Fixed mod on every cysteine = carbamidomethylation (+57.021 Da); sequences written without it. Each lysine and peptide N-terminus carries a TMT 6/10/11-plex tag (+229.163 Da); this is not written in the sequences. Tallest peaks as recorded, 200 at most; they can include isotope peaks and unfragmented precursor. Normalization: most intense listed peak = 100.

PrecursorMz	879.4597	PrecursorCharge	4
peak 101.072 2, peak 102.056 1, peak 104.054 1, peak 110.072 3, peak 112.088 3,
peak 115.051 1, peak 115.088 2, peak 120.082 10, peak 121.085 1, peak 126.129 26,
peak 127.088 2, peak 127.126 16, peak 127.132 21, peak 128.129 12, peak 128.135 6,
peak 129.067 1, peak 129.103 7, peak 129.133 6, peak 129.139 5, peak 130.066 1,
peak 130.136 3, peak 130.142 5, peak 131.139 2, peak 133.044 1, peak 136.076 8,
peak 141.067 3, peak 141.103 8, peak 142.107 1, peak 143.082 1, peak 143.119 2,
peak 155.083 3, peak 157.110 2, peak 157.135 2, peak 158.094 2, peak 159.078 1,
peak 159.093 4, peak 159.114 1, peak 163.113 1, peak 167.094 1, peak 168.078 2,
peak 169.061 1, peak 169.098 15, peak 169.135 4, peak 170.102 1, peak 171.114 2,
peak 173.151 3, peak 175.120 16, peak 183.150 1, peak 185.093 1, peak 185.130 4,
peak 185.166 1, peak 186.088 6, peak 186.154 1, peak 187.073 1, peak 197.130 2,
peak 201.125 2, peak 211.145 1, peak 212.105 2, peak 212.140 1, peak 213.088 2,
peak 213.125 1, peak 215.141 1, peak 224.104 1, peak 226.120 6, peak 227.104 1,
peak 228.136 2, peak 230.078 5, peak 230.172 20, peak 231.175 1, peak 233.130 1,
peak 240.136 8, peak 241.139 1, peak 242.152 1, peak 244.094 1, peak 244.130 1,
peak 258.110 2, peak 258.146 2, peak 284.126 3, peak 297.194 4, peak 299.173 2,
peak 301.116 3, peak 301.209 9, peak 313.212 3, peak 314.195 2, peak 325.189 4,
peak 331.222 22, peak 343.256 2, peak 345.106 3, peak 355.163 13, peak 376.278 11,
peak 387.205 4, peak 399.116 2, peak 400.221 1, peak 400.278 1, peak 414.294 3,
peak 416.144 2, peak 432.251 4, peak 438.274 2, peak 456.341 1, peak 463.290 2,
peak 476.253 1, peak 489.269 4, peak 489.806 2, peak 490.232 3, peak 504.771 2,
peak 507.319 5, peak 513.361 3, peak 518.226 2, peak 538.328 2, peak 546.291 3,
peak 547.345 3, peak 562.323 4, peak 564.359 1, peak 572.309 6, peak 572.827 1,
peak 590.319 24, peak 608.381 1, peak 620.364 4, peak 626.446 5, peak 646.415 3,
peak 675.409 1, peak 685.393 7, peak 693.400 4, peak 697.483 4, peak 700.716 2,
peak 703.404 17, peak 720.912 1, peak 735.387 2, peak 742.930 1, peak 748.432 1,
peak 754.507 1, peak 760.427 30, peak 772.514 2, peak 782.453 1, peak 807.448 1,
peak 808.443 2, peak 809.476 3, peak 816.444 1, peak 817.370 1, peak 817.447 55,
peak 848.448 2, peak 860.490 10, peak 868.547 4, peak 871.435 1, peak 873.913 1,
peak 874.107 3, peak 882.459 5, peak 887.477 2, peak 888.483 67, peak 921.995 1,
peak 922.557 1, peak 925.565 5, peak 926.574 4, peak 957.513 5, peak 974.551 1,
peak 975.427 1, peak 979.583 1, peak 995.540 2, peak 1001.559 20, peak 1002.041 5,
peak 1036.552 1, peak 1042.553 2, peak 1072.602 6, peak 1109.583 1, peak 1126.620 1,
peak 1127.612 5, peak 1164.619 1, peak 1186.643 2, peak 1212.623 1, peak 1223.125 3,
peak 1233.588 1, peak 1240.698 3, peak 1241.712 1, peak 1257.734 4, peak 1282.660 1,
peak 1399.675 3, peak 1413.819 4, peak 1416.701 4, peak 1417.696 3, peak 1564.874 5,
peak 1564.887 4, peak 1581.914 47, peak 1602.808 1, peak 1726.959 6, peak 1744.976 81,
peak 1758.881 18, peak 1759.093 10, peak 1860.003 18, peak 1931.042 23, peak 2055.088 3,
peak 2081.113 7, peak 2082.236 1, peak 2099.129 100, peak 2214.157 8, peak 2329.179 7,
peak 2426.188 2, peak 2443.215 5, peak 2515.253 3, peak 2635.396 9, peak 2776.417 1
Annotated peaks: 175.120 = y1+ +R | 331.222 = y2+ +R | 974.551 = y9+ | 572.827 = y11++ +GL | 1257.734 = y12+ +L | 1413.819 = y14+ +GV | 742.930 = y15++ +A | 1581.914 = y16+ +P | 1744.976 = y17+ +Y | 1860.003 = y18+ +D | 1931.042 = y19+ +A | 2099.129 = y21+ +PA | 2214.157 = y22+ +D | 2329.179 = y23+ +D | 2443.215 = y24+ +N | 301.209 = b1+ +A | 432.251 = b2+ +M | 489.269 = b3+ +G | 590.319 = b4+ +T | 703.404 = b5+ +I | 760.427 = b6+ +G | 817.447 = b7+ +G | 888.483 = b8+ +A | 1001.559 = b9+ +L | 1072.602 = b10+ +A | 1186.643 = b11+ +N | 1416.701 = b13+ +DD | 157.110 = y1-H2O+ | 158.094 = y1-NH3+ | 313.212 = y2-H2O+ | 314.195 = y2-NH3+ | 957.513 = y9-NH3+ | 1127.612 = y11-NH3+ | 1240.698 = y12-NH3+ | 620.364 = y12-H2O++ | 1564.887 = y16-NH3+ | 782.453 = y16-H2O++ | 1726.959 = y17-H2O+ | 921.995 = y18-NH3++ | 2081.113 = y21-H2O+ | 2426.188 = y24-NH3+ | 572.309 = b4-H2O+ | 685.393 = b5-H2O+ | 1399.675 = b13-NH3+ | 562.323 = a4+ | 675.409 = a5+ | 860.490 = a8+ | 101.072 = int(GA-CO) | 115.051 = int(GG) | 115.088 = int(AA-CO) | 129.067 = int(GA) | 141.067 = int(GT-H2O) | 141.103 = int(PA-CO) | 143.082 = int(AA) | 143.119 = int(IG-CO) | 157.135 = int(AL-CO) | 159.078 = int(GT) | 169.098 = int(PA) | 171.114 = int(IG) | 185.093 = int(DP-CO) | 185.130 = int(AL) | 186.088 = int(AN) | 187.073 = int(AD) | 197.130 = int(TI-H2O) | 201.125 = int(TV) | 213.088 = int(DP) | 215.141 = int(TI) | 226.120 = int(PAG) | 228.136 = int(IGG) | 230.078 = int(ND) | 240.136 = int(PAA) | 242.152 = int(GAL) | 258.110 = int(AAD) | 284.126 = int(DPA) | 299.173 = int(LAN) | 301.116 = int(AND) | 325.189 = int(PAGV) | 345.106 = int(NDD) | 355.163 = int(DPAA) | 416.144 = int(ANDD) | 438.274 = int(PAGVL) | 518.226 = int(PAADY) | 104.054 = imm. M | 112.088 = imm. R-NH3 | 136.076 = imm. Y | 230.172 = intact tag | 126.129 = reporter ion | 127.126 = reporter ion | 127.132 = reporter ion | 128.129 = reporter ion | 128.135 = reporter ion | 129.133 = reporter ion | 129.139 = reporter ion | 130.136 = reporter ion | 130.142 = reporter ion | 131.139 = reporter ion | 142.107 = int(PA-CO) iso1 | 170.102 = int(PA) iso1 | 231.175 = intact tag iso1 | 241.139 = int(PAA) iso1 | 1241.712 = y12-NH3+ iso1 | 1417.696 = b13+ iso1
Peptide call: AMGTIGGALANDDPAADYPAGVLGLGATVVTDRR (confidence 0.99)
PTMs: only the fixed ones
Chemical formula: C148[13C]4H249N42[15N]O50S
Mass error: +0.2 ppm
Explained intensity: 78%
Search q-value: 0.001
Source protein: Carbon monoxide dehydrogenase homolog, medium chain (coxM1, Q0KEI4)
Residues: 105-138
Organism: Cupriavidus necator
Residues whose order the peaks leave open: P14-A15, G21-V22, G24-L25, G26-D32

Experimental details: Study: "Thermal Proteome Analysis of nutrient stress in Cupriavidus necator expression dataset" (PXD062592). Sampled organism(s): Cupriavidus necator H16. Experimental condition: strain: H16; material: cells. Enzyme used for proteolysis: trypsin. Source instrument: Q Exactive. Fragments with a clear isotope pattern were recalculated as singly charged ions.